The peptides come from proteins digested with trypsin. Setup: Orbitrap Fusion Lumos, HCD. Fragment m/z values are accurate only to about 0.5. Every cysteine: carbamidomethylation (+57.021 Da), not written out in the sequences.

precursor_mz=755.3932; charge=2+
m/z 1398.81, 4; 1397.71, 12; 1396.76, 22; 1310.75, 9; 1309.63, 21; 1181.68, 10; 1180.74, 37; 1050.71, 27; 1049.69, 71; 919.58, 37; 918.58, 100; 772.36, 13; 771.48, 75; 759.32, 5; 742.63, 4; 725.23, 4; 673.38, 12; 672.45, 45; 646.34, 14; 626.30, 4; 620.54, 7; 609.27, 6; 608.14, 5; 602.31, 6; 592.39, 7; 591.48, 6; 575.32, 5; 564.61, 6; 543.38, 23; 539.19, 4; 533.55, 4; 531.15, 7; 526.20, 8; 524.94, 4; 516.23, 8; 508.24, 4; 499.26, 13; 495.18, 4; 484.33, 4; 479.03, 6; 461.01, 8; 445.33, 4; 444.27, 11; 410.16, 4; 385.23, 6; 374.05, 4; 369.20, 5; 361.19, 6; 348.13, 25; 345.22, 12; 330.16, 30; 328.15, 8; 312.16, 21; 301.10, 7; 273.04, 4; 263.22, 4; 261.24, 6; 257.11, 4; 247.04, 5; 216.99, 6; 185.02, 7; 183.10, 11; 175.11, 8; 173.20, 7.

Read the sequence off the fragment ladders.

For precursor m/z 755.3932 and charge 2+: neutral mass 1508.772 Da.

y-ion ladder, read starting at the C-terminus, from H2O plus a proton (19.018):
y1 175.11: +156.09 = R
y3 345.22: +170.11 = tentatively A + V, or G + L/I, order unknown
y4 444.27: +99.05 = V
y5 543.38: +99.11 = V
y6 672.45: +129.07 = E
y7 771.48: +99.03 = V
y8 918.58: +147.10 = F
y9 1049.69: +131.11 = M
y10 1180.74: +131.05 = M
y11 1309.63: +128.89 = E
y12 1396.76: +87.13 = S
From the final y ion to the full peptide (MH+): 113.02 = L/I

Here is the b series, read from the N-terminus and starting from a proton (1.007):
b? 330.16: +329.15 = a gap (residues unknown)
b? 592.39: +262.23 = tentatively D + F, or D + M(+15.99), or M + M, or V + Y, order unknown

These steps get as far as LSEMMFVEVV(170.11 Da)R, leaving the gaps open. Read L as L or I.

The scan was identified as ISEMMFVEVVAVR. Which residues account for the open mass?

AV accounts for the 170.11 gap (calc. 170.106).
Peptide mass: 1508.773 Da (calculated).

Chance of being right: 99%
Peaks accounted for: 918.58 = y8; 771.48 = y7; 1049.69 = y9; 672.45 = y6; 1180.74 = y10; 919.58 = y8 isotope; 330.16 = b3; 1050.71 = y9 isotope; 543.38 = y5; 1396.76 = y12; 312.16 = b3-H2O; 1309.63 = y11; 646.34 = y11-H2O++; 772.36 = y7 isotope; 673.38 = y6 isotope; 345.22 = y3; 1397.71 = y12 isotope; 444.27 = y4; 183.10 = b2-H2O; 1181.68 = y10 isotope; 1310.75 = y11 isotope; 175.11 = y1; 173.20 = a2; 592.39 = b5; 445.33 = y4 isotope; 257.11 = y2-NH3